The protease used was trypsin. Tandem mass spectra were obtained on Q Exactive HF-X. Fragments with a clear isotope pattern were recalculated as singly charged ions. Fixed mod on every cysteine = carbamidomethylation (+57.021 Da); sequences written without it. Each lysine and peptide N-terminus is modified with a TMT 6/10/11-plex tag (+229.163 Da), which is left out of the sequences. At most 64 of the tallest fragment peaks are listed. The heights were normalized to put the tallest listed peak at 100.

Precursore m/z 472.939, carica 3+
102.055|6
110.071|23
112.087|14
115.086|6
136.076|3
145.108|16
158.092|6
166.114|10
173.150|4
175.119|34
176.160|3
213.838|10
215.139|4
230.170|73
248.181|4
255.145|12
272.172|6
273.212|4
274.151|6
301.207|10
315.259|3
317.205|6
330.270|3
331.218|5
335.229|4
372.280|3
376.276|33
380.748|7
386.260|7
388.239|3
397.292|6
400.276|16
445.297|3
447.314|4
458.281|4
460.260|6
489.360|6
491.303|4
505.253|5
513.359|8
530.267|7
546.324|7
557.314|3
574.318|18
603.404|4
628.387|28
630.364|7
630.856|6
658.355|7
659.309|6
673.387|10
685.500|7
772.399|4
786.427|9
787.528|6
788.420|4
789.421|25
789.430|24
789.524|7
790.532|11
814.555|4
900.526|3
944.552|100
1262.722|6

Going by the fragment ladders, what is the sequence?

Given a precursor m/z of 472.939 and a charge of 3+, the neutral mass equals 1415.795 Da.

Take water plus a proton (19.018) as the start and read the y series from the C-terminus:
y1 175.119: +156.101 = R
y2 331.218: +156.099 = R
y3 460.260: +129.042 = E
y ion 789.421: +329.161 = residues not identified by this step
Interval from the last y ion to the full peptide (MH+): 627.38 = residues not identified by this step

b series from the N-terminal end, starting value H+ (1.007):
b1 301.207: +300.200 = A with the terminal +229.16
b2 400.276: +99.069 = V
b3 513.359: +113.083 = L/I
b4 628.387: +115.028 = D

From these steps alone: AVLD<gap 329.161>ERR. Mass does not tell L from I, so L stands for either.

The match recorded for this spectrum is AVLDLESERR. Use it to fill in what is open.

329.161 = LES (calculated 329.159)
Its calculated mass is 1415.794 Da, and the precursor gives 1415.795.

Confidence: secure
Peak annotations: 175.119 = y1; 331.218 = y2; 166.114 = y2²⁺; 460.260 = y3; 274.151 = y4²⁺; 789.421 = y6; 301.207 = b1; 400.276 = b2; 513.359 = b3; 628.387 = b4; 158.092 = y1-NH3; 530.267 = y4-NH3; 659.309 = y5-NH3; 772.399 = y6-NH3; 273.212 = a1; 372.280 = a2; 102.055 = immonium E; 112.087 = immonium R-NH3; 230.170 = intact tag